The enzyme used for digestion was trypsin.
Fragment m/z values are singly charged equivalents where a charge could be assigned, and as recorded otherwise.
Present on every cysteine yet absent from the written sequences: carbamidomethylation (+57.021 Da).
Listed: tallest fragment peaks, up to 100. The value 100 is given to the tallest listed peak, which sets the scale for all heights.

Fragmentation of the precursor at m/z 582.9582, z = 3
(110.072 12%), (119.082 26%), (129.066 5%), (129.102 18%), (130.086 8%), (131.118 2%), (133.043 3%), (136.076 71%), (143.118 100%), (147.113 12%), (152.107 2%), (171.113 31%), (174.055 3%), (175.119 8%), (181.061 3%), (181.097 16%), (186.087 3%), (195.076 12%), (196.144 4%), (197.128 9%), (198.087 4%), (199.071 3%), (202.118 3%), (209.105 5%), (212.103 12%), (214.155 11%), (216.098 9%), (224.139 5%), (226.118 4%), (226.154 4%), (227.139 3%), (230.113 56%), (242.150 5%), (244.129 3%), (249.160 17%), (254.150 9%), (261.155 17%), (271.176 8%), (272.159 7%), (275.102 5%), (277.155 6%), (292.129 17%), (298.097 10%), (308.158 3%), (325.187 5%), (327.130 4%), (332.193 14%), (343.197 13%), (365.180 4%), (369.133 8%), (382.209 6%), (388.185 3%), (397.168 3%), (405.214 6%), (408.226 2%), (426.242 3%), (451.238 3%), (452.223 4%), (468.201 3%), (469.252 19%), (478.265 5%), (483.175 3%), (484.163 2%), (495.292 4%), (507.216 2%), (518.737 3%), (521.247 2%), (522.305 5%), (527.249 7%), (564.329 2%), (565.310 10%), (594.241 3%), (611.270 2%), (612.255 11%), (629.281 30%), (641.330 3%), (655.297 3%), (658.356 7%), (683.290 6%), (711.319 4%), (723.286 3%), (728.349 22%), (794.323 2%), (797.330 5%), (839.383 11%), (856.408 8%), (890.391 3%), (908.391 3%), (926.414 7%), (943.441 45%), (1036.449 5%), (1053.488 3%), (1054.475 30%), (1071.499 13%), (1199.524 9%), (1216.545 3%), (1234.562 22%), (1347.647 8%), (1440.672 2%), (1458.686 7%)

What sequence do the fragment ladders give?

From precursor m/z 582.9582 and charge 3+, the neutral mass comes to 1745.853 Da.

y ladder (C-terminus first), start = water + proton (19.018):
y1 147.113: +128.095 = K
y2 261.155: +114.042 = N
y3 332.193: +71.038 = A
y4 469.252: +137.059 = H
y5 629.281: +160.029 = C(+57.02)
y6 728.349: +99.068 = V
y7 856.408: +128.059 = Q
y8 943.441: +87.033 = S
y9 1071.499: +128.058 = Q
y10 1234.562: +163.063 = Y
y11 1347.647: +113.085 = L/I
Spacing between the final y ion and MH+: 399.21 = a gap, not read here

b ions: N-terminus first, starting mass one proton (1.007):
b2 171.113: +170.106 = possibly A + V, or G + L/I (order not shown)
b3 272.159: +101.046 = T

The complement of y 1347.647 lies 128.06 from b 272.159: Q

Combined: <gap 170.106>TQLYQSQVCHANK. These steps give only the mass of each gap. Each L may be isoleucine.

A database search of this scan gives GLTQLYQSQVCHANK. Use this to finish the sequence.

- GL: calculated 170.106, observed 170.106
Total: 1745.852 Da calculated, 1745.853 Da from the precursor.

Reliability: very strong, 99%
Fragment ions: 147.11 -> y(1), 261.16 -> y(2), 332.19 -> y(3), 469.25 -> y(4), 629.28 -> y(5), 728.35 -> y(6), 856.41 -> y(7), 943.44 -> y(8), 1071.50 -> y(9), 1234.56 -> y(10), 1347.65 -> y(11), 171.11 -> b(2), 272.16 -> b(3), 129.10 -> y(1)-H2O, 130.09 -> y(1)-NH3, 244.13 -> y(2)-NH3, 451.24 -> y(4)-H2O, 452.22 -> y(4)-NH3, 612.26 -> y(5)-NH3, 711.32 -> y(6)-NH3, 839.38 -> y(7)-NH3, 926.41 -> y(8)-NH3, 1053.49 -> y(9)-H2O, 1054.48 -> y(9)-NH3, 527.25 -> y(9)-H2O(2+), 1216.55 -> y(10)-H2O, 1458.69 -> y(12)-NH3, 254.15 -> b(3)-H2O, 382.21 -> b(4)-H2O, 495.29 -> b(5)-H2O, 658.36 -> b(6)-H2O, 143.12 -> a(2), 186.09 -> int. AN, 198.09 -> int. QS-H2O, 202.12 -> int. TQ-CO, 209.11 -> int. HA, 212.10 -> int. TQ-H2O, 214.16 -> int. QL-CO, 216.10 -> int. QS, 230.11 -> int. TQ, 242.15 -> int. QL, 249.16 -> int. LY-CO, 277.16 -> int. LY, 292.13 -> int. YQ, 298.10 -> int. CH, 325.19 -> int. LTQ-H2O, 343.20 -> int. LTQ, 369.13 -> int. CHA, 397.17 -> int. VCH, 405.21 -> int. QLY, 468.20 -> int. VCHA, 483.18 -> int. CHAN, 507.22 -> int. YQSQ, 110.07 -> imm H, 133.04 -> imm C(cam), 136.08 -> imm Y